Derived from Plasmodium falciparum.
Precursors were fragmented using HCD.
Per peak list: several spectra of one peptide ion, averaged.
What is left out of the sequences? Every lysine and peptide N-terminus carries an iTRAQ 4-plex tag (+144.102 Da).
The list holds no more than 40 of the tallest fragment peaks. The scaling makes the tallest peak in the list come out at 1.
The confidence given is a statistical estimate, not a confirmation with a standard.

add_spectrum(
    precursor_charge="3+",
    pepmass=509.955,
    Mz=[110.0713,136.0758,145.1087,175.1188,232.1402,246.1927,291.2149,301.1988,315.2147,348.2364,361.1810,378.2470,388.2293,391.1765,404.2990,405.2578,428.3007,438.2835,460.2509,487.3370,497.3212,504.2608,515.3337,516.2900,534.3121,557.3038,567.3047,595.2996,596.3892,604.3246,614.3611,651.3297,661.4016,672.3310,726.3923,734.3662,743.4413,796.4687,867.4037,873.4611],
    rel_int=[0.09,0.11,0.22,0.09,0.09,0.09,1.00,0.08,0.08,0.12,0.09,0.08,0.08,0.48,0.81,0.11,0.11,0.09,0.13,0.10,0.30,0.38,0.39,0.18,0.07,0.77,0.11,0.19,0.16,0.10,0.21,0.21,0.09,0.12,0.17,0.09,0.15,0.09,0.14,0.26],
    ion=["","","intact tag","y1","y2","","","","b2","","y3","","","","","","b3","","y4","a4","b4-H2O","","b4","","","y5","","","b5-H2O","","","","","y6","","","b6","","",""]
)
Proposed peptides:
1) AVLSVELDPVEGR (prob. 99%)
Mods: only the fixed ones
Molecular formula: C64[13C]3H114N17[15N]O22
Backbone bonds with an ion: 10 of 12
Order not shown by the fragments: A1-V2, V5-E6